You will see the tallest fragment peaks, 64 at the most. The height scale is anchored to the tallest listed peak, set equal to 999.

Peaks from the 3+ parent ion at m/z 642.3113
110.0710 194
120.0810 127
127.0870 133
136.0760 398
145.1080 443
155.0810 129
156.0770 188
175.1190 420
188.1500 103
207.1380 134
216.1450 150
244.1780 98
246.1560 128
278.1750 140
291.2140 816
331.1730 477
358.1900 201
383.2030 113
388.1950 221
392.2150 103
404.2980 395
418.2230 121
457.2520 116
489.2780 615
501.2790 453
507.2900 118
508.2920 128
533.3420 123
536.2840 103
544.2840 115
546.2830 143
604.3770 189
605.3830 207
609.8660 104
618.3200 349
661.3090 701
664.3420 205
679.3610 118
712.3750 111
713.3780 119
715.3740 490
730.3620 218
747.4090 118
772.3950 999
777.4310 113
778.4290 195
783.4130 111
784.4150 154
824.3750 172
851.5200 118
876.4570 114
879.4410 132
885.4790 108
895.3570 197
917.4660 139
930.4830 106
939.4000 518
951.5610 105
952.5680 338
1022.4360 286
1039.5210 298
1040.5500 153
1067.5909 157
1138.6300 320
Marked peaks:
| m/z | ion |
|---|---|
| 136.0760 | Imm-Y |
| 145.1080 | intact tag |
| 175.1190 | y1 |
| 358.1900 | y7++ |
| 418.2230 | b2 |
| 489.2780 | y5 |
| 546.2830 | b3 |
| 618.3200 | y6 |
| 661.3090 | b4 |
| 715.3740 | y7 |
| 772.3950 | y8 |
| 824.3750 | b5 |
| 885.4790 | y9 |
| 939.4000 | b6 |
| 1022.4360 | b7-H2O |
Sequence: (+144.10)-LC(+57.02)QDYDTIGPEGGSLR (firm, 99%)
PTMs: an iTRAQ 4-plex tag on the N-terminus and carbamidomethylation on C2
Calculated monoisotopic mass: 1923.9118 Da
Precursor mass error: +0.1 ppm
Bonds covered: 11 of 15
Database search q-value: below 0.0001
From protein: Ankyrin-1 (Ank1, Q02357)
Location: 1065-1080
Measured neutral mass: 1923.912 Da

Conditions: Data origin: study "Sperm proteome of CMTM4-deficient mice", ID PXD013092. Organism of origin: Mus musculus. Recorded for this sample: material: sperm; itraq mix: Cmtm4 knockout and wild type. The peptides come from proteins digested with trypsin. The mass spectrometer used for acquisition was Q Exactive.